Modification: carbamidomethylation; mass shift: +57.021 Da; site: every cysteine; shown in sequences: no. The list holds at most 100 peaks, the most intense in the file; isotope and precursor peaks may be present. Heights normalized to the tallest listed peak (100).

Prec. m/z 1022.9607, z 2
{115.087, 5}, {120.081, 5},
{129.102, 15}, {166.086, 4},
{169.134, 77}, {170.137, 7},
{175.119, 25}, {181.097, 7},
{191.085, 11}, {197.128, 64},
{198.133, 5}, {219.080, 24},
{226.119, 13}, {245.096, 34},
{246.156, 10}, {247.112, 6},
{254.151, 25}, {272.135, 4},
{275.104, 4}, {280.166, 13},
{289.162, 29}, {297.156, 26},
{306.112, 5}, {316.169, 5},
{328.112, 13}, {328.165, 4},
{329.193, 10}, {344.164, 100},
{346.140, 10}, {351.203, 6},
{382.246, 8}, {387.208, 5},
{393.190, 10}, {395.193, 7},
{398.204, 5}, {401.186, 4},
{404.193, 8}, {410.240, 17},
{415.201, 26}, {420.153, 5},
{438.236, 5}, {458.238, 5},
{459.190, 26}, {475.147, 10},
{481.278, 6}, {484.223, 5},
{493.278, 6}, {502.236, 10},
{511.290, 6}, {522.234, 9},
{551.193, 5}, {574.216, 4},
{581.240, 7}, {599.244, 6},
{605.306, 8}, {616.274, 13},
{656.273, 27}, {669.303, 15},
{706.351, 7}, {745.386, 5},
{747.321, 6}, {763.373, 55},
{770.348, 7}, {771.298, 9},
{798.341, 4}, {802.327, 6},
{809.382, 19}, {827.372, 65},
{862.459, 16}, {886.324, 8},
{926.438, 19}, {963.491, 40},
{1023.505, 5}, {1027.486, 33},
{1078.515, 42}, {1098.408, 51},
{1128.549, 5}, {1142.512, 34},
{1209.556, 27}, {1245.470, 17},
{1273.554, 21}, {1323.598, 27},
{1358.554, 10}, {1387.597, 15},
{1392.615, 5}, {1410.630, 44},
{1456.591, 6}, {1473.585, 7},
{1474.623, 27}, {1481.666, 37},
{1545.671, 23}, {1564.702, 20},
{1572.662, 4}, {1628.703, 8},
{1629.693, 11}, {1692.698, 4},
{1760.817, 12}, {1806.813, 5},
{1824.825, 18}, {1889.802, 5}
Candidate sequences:
#1 GVPVM(ox)ASNMDTVGTFEM(ox)AR (0.99)
PTMs: oxidation on M5 and oxidation on M17
Chemical formula: C84H137N23O30S3
Precursor mass error: +0.2 ppm
Share of listed intensity explained: 53%
Cleavages seen: 16 of 18
Measured neutral mass: 2043.907 Da
Fragment annotation:
| m/z | ion |
|---|---|
| 175.119 | y1 |
| 246.156 | y2 |
| 393.190 | y3 |
| 522.234 | y4 |
| 669.303 | y5 |
| 770.348 | y6 |
| 827.372 | y7 |
| 926.438 | y8 |
| 1027.486 | y9 |
| 1142.512 | y10 |
| 1273.554 | y11 |
| 1387.597 | y12 |
| 1474.623 | y13 |
| 1545.671 | y14 |
| 1692.698 | y15 |
| 254.151 | b3 |
| 329.193 | y3-CH4SO |
| 458.238 | y4-CH4SO |
| 605.306 | y5-CH4SO |
| 706.351 | y6-CH4SO |
| 763.373 | y7-CH4SO |
| 963.491 | y9-CH4SO |
| 1078.515 | y10-CH4SO |
| 1209.556 | y11-CH4SO |
| 1323.598 | y12-CH4SO |
| 1410.630 | y13-CH4SO |
| 1481.666 | y14-CH4SO |
| 1628.703 | y15-CH4SO |
| 1824.825 | y17-CH4SO |
| 1806.813 | b18-CH4SO |
| 129.102 | a2 |
| 306.112 | int M(ox)AS |
| 344.164 | int PVM(ox) |
| 415.201 | int PVM(ox)A |
| 420.153 | int M(ox)ASN |
| 502.236 | int PVM(ox)AS |
| 616.274 | int PVM(ox)ASN |
| 120.081 | immonium F |
| 1629.693 | y15-CH4SO 13C |

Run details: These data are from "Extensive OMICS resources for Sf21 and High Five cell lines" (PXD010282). The study covers Spodoptera frugiperda and Trichoplusia ni. Experimental condition: strain: Sf21; material: cells; extract: tryptic peptides, high pH reversed-phase prefractionated; method: MaxQuant Andromeda peak list, HCD FTMS. The proteins underwent trypsin digestion. Fragment peaks have been charge-reduced to 1+ wherever their charge could be determined.